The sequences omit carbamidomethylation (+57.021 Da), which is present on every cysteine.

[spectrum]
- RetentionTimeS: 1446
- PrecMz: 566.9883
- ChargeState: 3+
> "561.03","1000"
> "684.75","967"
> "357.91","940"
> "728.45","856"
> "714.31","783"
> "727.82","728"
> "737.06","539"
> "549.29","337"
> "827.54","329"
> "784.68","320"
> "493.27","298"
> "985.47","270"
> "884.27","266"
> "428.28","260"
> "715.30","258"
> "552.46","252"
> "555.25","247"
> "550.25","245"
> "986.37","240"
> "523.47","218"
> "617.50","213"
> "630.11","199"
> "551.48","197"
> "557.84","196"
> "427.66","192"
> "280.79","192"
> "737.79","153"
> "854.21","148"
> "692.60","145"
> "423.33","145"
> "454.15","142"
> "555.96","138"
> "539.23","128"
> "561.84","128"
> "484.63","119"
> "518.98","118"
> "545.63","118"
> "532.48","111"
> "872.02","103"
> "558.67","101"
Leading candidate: IIARPYIGTPGHFTR [99%]
Modified residues: none
Molecular formula: C79H123N23O19
Monoisotopic mass: 1697.9366 Da
Error: +3.8 ppm
Source protein: Phosphopentomutase (deoB, A0A2T5ILM8)
Residues: 192-206
Protein's organism: Trichococcus patagoniensis
Residues whose order the peaks leave open: A3-R4, P5-I7, G8-P10, F13-R15
Identified fragments:
  423.33 y3+
  280.79 y4++
  617.50 y5+
  737.06 y13++
  454.15 b4+
  827.54 b7+
  357.91 b6++ or y6++
  493.27 y9++ or b9++
  714.31 y6+ or b6+
  985.47 y9+ or b9+
  561.03 p-H2O+++

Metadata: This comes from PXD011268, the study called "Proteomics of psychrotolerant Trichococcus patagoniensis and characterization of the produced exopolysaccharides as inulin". Taxon: Trichococcus patagoniensis. Digestion was done with trypsin. Acquired on LTQ Orbitrap with CID. Fragment tolerance: 0.5 m/z.